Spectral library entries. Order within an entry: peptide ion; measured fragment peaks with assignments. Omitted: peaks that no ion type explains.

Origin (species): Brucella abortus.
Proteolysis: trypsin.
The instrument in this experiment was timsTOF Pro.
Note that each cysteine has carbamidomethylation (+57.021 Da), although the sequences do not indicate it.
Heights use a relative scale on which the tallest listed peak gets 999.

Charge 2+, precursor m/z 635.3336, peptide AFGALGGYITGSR
-----
m/z 276.13: 141 <b3>
m/z 302.15: 46 <y3-NH3>
m/z 319.17: 28 <y3>
m/z 347.17: 287 <b4>
m/z 420.22: 115 <y4>
m/z 517.28: 26 <b6>
m/z 533.31: 129 <y5>
m/z 590.82: 42 <y12-H2O^2>
m/z 626.83: 119 <prec-NH3^2>
m/z 696.37: 48 <y6>
m/z 737.36: 36 <b8>
m/z 753.39: 294 <y7>
m/z 810.41: 999 <y8>
m/z 923.49: 353 <y9>
m/z 994.54: 33 <y10>
m/z 1051.55: 312 <y11>
-----
Estimated confidence: very strong

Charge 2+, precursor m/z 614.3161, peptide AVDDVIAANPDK
-----
m/z 262.14: 68 <y2>
m/z 341.18: 175 <y3-H2O>
m/z 359.19: 362 <y3>
m/z 383.15: 75 <b4-H2O>
m/z 401.16: 439 <b4>
m/z 455.22: 93 <y4-H2O>
m/z 473.23: 185 <y4>
m/z 482.23: 56 <b5-H2O>
m/z 500.23: 505 <b5>
m/z 544.28: 156 <y5>
m/z 684.36: 97 <b7>
m/z 728.40: 999 <y7>
m/z 827.46: 276 <y8>
m/z 942.49: 140 <y9>
m/z 1057.52: 384 <y10>
-----
Estimated confidence: very strong

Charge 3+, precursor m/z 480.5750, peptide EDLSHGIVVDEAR
-----
m/z 308.17: 76 <int HGI>
m/z 357.19: 99 <y3-H2O>
m/z 375.20: 191 <y3>
m/z 395.20: 69 <int LSHG>
m/z 490.22: 999 <y4>
m/z 498.27: 96 <y9^2>
m/z 541.78: 89 <y10^2>
m/z 542.29: 89 <y10^2 isotope>
m/z 564.24: 121 <b5-H2O>
m/z 589.29: 979 <y5>
m/z 589.32: 272 <y11-H2O^2>
m/z 598.33: 147 <y11^2>
m/z 621.26: 475 <b6-H2O>
m/z 655.84: 133 <y12^2>
m/z 670.36: 93 <y6-H2O>
m/z 688.36: 336 <y6>
m/z 734.35: 937 <b7-H2O>
m/z 833.42: 330 <b8-H2O>
m/z 858.47: 73 <y8>
-----
Estimated confidence: very strong